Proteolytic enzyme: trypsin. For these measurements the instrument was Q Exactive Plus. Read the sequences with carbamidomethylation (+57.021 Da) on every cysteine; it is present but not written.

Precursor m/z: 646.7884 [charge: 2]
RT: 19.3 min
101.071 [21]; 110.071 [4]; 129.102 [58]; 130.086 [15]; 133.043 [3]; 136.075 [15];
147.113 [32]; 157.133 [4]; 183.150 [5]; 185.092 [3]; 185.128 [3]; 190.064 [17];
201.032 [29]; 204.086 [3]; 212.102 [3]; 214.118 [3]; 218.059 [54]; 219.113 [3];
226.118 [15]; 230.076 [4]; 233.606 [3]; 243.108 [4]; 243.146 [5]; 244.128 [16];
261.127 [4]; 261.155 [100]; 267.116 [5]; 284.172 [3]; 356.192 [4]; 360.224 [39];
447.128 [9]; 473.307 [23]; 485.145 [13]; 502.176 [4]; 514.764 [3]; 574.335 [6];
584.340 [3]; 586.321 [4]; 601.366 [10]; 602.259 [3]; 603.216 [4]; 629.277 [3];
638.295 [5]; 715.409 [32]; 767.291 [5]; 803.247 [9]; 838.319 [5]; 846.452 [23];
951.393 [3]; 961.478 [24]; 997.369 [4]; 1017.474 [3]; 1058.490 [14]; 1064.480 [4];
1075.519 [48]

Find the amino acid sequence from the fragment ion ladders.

At charge 2+, a precursor m/z of 646.7884 gives a neutral mass of 1291.562 Da.

y-ion series, C-terminus onward, starting at 19.018 (water plus a proton):
y1 147.113: +128.095 = K
y2 261.155: +114.042 = N
y3 360.224: +99.069 = V
y4 473.307: +113.083 = L/I
y5 601.366: +128.059 = Q
y6 715.409: +114.043 = N
y7 846.452: +131.043 = M
y8 961.478: +115.026 = D
y9 1075.519: +114.041 = N
From: last y ion; to: whole peptide (MH+); difference: 217.05 = a mass that would fit C(+57.02) + G

b series, N-terminal end first, starting from the mass of a proton (1.007):
b2 218.059: +217.052 = a mass that would fit C(+57.02) + G
b4 447.128: +229.069 = a mass that would fit D + N

So far the sequence reads {217.052}NDMNQLVNK, with masses in place of the unread parts. I and L are not distinguished.

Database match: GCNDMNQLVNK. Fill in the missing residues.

- GC[Carbamidomethyl]: calculated 217.052, observed 217.052
Calculated mass 1291.565 Da; observed 1291.562 Da.

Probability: 99%
Matched peaks:
immonium Q	101.071
y1-H2O	129.102
y1-NH3	130.086
immonium C(cam)	133.043
y1	147.113
a2	190.064
int. VN	214.118
b2	218.059
int. ND	230.076
int. NQ	243.108
y2-H2O	243.146
y2-NH3	244.128
y2	261.155
int. NQL	356.192
y3	360.224
b4	447.128
y4	473.307
y5-NH3	584.340
y5	601.366
y6	715.409
b7-NH3	803.247
y7	846.452
y8	961.478
y9-NH3	1058.490
y9	1075.519